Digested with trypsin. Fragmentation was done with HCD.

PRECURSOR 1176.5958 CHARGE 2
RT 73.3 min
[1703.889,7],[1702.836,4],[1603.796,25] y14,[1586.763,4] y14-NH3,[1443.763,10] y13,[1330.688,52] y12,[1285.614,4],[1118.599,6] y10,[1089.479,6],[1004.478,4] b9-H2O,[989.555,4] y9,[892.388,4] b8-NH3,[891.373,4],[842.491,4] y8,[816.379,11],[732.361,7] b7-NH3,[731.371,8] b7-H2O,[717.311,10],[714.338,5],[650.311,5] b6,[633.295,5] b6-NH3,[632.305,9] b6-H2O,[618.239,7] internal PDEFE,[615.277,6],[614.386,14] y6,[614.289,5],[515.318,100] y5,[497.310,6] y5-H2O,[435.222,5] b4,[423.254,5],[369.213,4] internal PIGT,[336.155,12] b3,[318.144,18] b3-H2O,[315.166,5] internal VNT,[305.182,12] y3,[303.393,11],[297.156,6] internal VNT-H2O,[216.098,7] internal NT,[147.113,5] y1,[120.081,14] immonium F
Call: TSFVNTVC(cam)LPDEFEVVPIGTK, 0.99
Chemical formula: C106H166N24O34S
Calculated monoisotopic mass: 2351.1719 Da